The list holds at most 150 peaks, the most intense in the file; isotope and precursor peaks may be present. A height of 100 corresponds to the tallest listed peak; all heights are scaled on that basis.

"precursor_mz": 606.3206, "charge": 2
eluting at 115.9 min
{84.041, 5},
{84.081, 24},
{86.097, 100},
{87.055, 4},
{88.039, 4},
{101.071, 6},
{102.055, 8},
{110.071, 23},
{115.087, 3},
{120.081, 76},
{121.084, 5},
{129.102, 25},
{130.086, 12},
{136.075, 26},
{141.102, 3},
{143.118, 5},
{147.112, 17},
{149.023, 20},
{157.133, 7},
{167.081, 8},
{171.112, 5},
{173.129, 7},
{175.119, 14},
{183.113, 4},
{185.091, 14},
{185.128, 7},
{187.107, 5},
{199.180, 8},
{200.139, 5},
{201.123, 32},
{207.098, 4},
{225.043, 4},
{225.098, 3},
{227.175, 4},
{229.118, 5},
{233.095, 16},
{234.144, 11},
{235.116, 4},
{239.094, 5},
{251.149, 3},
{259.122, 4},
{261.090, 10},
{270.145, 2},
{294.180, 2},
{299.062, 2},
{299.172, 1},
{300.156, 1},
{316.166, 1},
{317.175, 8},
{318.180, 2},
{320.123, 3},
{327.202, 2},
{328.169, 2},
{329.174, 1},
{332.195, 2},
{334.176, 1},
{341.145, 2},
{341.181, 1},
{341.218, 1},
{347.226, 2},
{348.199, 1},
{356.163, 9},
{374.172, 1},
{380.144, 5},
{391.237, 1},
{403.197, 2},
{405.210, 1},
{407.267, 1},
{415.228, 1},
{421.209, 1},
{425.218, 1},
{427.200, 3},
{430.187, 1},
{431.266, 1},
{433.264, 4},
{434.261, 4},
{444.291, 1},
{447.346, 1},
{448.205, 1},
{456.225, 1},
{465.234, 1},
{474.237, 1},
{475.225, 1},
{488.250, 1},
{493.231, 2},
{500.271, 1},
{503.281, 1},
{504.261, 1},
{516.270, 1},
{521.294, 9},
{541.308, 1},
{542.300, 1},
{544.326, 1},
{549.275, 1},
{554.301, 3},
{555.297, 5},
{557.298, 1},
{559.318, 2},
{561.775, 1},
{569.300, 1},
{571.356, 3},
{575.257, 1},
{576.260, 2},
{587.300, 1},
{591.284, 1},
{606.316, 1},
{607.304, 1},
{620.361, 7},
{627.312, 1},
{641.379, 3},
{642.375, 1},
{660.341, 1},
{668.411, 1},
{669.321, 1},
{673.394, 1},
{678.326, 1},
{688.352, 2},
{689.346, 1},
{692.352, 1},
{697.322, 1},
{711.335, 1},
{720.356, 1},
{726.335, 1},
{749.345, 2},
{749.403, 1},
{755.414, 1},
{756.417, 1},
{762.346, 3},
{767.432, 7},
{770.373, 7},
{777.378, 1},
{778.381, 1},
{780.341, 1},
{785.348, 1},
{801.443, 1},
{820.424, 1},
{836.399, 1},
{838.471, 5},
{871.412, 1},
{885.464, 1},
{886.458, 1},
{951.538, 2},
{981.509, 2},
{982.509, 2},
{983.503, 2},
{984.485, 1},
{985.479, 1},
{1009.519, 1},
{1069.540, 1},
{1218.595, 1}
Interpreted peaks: 147.112 (y1 +K), 234.144 (y2 +S), 347.226 (y3 +I), 434.261 (y4 +S), 521.294 (y5 +S), 620.361 (y6 +V), 767.432 (y7 +F), 838.471 (y8 +A), 951.538 (y9 +L), 261.090 (b2 +EM), 374.172 (b3 +L), 129.102 (y1-H2O), 130.086 (y1-NH3), 503.281 (y5-H2O), 504.261 (y5-NH3), 356.163 (b3-H2O), 427.200 (b4-H2O), 102.055 (a1), 233.095 (a2), 606.316 (p^2), 157.133 (int LA-CO), 173.129 (int SI-CO), 183.113 (int SI-H2O), 185.128 (int LA), 187.107 (int VS), 201.123 (int SI), 316.166 (int MLA), 318.180 (int AFV), 332.195 (int LAF), 334.176 (int FVS), 405.210 (int AFVS), 421.209 (int FVSS), 431.266 (int LAFV), 84.081 (Imm-K-NH3), 86.097 (Imm-L/I), 120.081 (Imm-F), 121.084 (Imm-F iso1)
Rank 1: EMLAFVSSISK (99%)
Precursor mass error: -0.1 ppm
Intensity explained: 58%
Backbone bonds with an ion: 9 of 10
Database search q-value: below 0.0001
Taxon: Schistosoma mansoni
Order taken from the database: E1-M2

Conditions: Organism: Schistosoma mansoni. Sample details: material: male head; time: adult, 45 days after mouse infection; sex: male. Digestion of the proteins employed trypsin.